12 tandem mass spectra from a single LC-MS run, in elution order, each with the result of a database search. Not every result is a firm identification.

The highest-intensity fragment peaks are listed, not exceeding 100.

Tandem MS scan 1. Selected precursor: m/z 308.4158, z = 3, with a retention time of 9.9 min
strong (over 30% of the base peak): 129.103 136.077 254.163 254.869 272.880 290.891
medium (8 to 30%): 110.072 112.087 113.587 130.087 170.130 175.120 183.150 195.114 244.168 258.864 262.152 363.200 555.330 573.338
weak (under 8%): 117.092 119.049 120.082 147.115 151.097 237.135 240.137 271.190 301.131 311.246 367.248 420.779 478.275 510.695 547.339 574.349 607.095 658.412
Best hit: none found

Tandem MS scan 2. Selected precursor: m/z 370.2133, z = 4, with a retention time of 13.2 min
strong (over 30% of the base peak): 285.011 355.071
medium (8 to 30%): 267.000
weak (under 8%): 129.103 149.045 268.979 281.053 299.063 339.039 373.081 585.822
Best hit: IPPPTGRPDKPFR
Estimated probability: 0.60
Explained peaks: 585.822 [y(10)++]

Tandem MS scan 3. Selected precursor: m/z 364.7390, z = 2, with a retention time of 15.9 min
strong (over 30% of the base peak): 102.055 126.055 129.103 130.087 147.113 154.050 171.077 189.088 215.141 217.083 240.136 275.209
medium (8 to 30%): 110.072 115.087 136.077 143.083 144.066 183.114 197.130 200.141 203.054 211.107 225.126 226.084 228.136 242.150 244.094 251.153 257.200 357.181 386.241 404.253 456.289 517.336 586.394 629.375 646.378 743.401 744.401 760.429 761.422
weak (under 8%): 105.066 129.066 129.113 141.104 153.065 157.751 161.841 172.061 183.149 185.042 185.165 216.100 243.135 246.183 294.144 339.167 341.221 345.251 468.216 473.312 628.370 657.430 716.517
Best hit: AALQVVK
Estimated probability: 0.90
Error: +5.8 ppm
Explained peaks: 115.087 [a(2)], 129.103 [y(1)-H2O], 130.087 [y(1)-NH3], 143.083 [b(2)], 147.113 [y(1)], 246.183 [y(2)], 345.251 [y(3)], 456.289 [y(4)-NH3], 473.312 [y(4)], 586.394 [y(5)], 657.430 [y(6)]
Probably mixed in: SELNELEKK (3+, m/z 363.87): 217.083 [b(2)], 275.209 [y(2)], 404.253 [y(3)], 517.336 [y(4)], 646.378 [y(5)], 760.429 [y(6)]

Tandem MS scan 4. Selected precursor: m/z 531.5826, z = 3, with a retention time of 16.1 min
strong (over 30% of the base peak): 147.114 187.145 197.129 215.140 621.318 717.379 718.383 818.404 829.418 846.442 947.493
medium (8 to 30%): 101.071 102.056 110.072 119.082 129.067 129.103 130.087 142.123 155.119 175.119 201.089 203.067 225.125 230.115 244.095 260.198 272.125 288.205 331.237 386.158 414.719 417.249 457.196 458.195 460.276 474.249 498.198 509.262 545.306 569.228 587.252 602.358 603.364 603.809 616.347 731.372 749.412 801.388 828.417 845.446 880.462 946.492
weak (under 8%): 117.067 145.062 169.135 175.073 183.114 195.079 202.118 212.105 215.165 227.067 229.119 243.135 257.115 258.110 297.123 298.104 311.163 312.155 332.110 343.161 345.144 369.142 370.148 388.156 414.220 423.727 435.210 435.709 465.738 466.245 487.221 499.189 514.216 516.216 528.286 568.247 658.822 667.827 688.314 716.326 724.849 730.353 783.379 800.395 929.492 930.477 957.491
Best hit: GSNESTHMKPWYR
Estimated probability: 0.90
Error: +3.6 ppm
Explained peaks: 102.056 [imm(E)], 110.072 [imm(H)], 117.067 [a(2)], 145.062 [b(2)], 175.119 [y(1)], 311.163 [y(4)++], 388.156 [b(4)], 509.262 [y(7)++], 621.318 [y(4)], 658.822 [y(10)-H2O++], 667.827 [y(10)++], 716.326 [y(11)-NH3++], 724.849 [y(11)++], 749.412 [y(5)], 880.462 [y(6)]
Probably mixed in: ITQDAAEAIK (2+, m/z 530.29): 147.114 [y(1)], 215.140 [b(2)], 260.198 [y(2)], 331.237 [y(3)], 602.358 [y(6)], 717.379 [y(7)], 845.446 [y(8)], 946.492 [y(9)]

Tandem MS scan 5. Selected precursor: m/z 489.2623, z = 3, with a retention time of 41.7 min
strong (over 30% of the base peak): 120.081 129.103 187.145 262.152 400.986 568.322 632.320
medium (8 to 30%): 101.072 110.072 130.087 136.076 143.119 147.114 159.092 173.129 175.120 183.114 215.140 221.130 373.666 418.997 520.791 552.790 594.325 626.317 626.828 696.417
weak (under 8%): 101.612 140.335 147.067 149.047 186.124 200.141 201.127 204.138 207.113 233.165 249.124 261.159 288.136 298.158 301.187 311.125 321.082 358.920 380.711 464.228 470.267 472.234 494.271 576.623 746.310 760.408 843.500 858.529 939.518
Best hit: TLFTGWKPNM(+15.99)VR
Estimated probability: 0.90
Error: +7.0 ppm
Explained peaks: 120.081 [imm(F)], 159.092 [imm(W)], 175.120 [y(1)], 187.145 [a(2)], 215.140 [b(2)], 380.711 [y(6)++], 520.791 [y(9)-CH4SO++], 552.790 [y(9)++], 568.322 [y(5)-CH4SO], 594.325 [y(10)-CH4SO++], 626.317 [y(10)++], 632.320 [y(5)], 696.417 [y(6)-CH4SO], 760.408 [y(6)], 939.518 [y(8)-CH4SO]

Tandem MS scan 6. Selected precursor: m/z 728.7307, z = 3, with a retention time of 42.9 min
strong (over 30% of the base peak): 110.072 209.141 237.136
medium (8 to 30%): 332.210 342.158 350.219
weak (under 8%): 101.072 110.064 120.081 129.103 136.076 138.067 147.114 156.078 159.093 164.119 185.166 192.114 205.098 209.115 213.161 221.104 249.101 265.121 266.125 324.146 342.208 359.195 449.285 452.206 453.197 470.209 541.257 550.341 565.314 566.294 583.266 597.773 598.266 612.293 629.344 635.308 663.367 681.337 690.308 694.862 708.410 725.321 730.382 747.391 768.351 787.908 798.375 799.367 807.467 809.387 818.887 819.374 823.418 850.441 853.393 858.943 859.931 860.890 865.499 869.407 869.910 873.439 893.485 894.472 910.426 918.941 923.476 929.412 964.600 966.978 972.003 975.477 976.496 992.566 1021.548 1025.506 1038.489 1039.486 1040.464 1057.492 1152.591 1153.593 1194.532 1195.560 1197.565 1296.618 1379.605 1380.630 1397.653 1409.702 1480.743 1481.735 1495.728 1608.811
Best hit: KIPRPVSSVYYFPSDTSIK
Estimated probability: 0.90
Error: +3.5 ppm
Explained peaks: 120.081 [imm(F)], 129.103 [y(1)-H2O], 136.076 [imm(Y)], 147.114 [y(1)], 747.391 [y(7)], 923.476 [y(16)++], 964.600 [b(9)], 972.003 [y(17)++]

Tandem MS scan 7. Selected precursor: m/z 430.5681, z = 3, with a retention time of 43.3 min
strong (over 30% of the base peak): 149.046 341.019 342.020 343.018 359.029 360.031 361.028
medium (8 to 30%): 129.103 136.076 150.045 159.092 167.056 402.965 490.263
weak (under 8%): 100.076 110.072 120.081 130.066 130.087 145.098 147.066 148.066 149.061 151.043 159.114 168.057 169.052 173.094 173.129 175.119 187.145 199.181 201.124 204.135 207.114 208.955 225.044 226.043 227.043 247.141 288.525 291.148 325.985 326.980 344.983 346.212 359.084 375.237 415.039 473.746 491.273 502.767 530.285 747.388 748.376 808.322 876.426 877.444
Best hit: ATLKEAWDSIR
Estimated probability: 0.90
Error: +3.8 ppm
Explained peaks: 145.098 [a(2)], 159.092 [imm(W)], 173.094 [b(2)], 175.119 [y(1)], 375.237 [y(3)], 490.263 [y(4)], 502.767 [y(8)++], 747.388 [y(6)], 876.426 [y(7)]

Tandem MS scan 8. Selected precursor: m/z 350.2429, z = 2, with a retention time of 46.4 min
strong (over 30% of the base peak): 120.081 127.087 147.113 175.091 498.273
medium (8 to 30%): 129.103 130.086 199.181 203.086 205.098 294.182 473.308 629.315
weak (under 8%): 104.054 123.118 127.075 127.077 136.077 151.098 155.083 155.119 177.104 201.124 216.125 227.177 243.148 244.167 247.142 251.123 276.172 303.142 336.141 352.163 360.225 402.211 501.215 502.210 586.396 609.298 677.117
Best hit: no reliable match

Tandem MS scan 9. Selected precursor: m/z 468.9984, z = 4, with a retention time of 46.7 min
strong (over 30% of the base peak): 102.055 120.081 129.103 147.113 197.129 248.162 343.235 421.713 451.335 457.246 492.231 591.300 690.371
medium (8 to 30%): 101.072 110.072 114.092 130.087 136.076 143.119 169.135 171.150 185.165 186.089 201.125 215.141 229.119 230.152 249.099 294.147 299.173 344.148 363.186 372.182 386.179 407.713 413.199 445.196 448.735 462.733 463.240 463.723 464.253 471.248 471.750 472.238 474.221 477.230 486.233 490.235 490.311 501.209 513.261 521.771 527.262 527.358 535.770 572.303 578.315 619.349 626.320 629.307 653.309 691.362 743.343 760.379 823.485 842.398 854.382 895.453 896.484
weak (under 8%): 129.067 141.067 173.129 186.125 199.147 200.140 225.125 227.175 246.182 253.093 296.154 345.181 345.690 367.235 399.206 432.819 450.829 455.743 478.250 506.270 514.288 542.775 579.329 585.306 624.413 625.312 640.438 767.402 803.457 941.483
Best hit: RNDDKNVVEIVVEDTK
Estimated probability: 0.99
Error: +3.0 ppm
Explained peaks: 102.055 [imm(E)], 129.103 [y(1)-H2O], 130.087 [y(1)-NH3], 147.113 [y(1)], 230.152 [y(2)-H2O], 248.162 [y(2)], 296.154 [y(5)++], 344.148 [int(VED)], 345.181 [y(3)-H2O], 345.690 [y(6)++], 363.186 [y(3)], 372.182 [b(6)++], 386.179 [b(3)], 413.199 [b(7)-NH3++], 421.713 [b(7)++], 445.196 [int(VEDT)], 457.246 [int(DKNV)], 462.733 [b(8)-NH3++], 471.248 [b(8)++], 471.750 [b(8)++ 13C], 474.221 [y(4)-H2O], 492.231 [y(4)], 501.209 [b(4)], 527.262 [b(9)-NH3++], 535.770 [b(9)++], 591.300 [y(5)], 629.307 [b(5)], 690.371 [y(6)], 743.343 [b(6)], 803.457 [y(7)], 842.398 [b(7)], 941.483 [b(8)]

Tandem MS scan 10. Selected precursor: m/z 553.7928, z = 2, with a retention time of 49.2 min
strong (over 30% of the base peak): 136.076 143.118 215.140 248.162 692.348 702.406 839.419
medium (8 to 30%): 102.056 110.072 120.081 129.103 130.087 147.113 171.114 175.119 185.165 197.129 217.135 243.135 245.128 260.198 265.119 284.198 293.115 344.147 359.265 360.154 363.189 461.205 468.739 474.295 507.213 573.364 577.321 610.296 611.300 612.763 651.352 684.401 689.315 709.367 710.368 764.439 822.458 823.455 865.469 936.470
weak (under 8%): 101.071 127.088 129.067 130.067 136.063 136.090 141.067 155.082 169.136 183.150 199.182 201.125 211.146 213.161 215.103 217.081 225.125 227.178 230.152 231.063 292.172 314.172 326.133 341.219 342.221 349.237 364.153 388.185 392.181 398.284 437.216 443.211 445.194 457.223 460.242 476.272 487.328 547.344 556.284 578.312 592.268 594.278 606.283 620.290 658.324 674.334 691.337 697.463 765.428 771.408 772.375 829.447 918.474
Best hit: GLPFDTIDTK
Estimated probability: 0.99
Error: +5.0 ppm
Explained peaks: 120.081 [imm(F)], 129.103 [y(1)-H2O], 130.087 [y(1)-NH3], 143.118 [a(2)], 147.113 [y(1)], 171.114 [b(2)], 230.152 [y(2)-H2O], 248.162 [y(2)], 360.154 [int(PFD)], 363.189 [y(3)], 364.153 [int(FDT)], 445.194 [int(DTID)], 461.205 [int(PFDT)], 468.739 [y(8)++], 476.272 [y(4)], 577.321 [y(5)], 674.334 [y(6)-H2O], 689.315 [int(PFDTID)], 692.348 [y(6)], 839.419 [y(7)], 936.470 [y(8)]

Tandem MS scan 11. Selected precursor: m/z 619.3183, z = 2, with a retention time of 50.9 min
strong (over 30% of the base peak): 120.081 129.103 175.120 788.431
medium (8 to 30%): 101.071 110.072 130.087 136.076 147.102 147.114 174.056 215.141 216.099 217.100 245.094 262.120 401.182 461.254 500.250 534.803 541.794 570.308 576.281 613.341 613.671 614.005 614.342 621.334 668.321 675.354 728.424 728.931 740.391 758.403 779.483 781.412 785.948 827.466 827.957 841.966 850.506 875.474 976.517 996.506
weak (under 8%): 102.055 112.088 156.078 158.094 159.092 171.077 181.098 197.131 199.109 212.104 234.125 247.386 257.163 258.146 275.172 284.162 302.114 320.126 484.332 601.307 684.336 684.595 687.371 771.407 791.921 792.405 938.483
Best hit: FNTSLVDWQK
Estimated probability: 0.99
Error: +6.6 ppm
Explained peaks: 101.071 [imm(Q)], 120.081 [imm(F)], 129.103 [y(1)-H2O], 130.087 [y(1)-NH3], 147.114 [y(1)], 159.092 [imm(W)], 234.125 [a(2)], 245.094 [b(2)-NH3], 257.163 [y(2)-H2O], 258.146 [y(2)-NH3], 262.120 [b(2)], 275.172 [y(2)], 401.182 [int(VDW)], 461.254 [y(3)], 576.281 [y(4)], 675.354 [y(5)], 771.407 [y(6)-NH3], 788.431 [y(6)], 875.474 [y(7)], 976.517 [y(8)]

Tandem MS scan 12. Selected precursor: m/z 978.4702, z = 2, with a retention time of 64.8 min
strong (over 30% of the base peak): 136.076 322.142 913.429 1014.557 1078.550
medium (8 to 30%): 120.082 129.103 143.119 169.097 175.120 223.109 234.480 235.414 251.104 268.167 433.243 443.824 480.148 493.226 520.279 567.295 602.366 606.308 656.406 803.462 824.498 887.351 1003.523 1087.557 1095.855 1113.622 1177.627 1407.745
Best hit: SYAYFM(+15.99)VGAM(+15.99)GLLSSAGAK
Estimated probability: 0.90
Error: +4.6 ppm
Explained peaks: 120.082 [imm(F)], 129.103 [y(1)-H2O], 136.076 [imm(Y)], 223.109 [a(2)], 251.104 [b(2)], 322.142 [b(3)], 433.243 [y(5)], 520.279 [y(6)], 803.462 [y(9)], 1003.523 [y(11)-H2O], 1014.557 [y(12)-CH4SO], 1078.550 [y(12)], 1177.627 [y(13)], 1407.745 [y(15)-CH4SO]

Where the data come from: Sample organism: Saccharomyces cerevisiae. The proteins underwent trypsin digestion. Fragmented using HCD.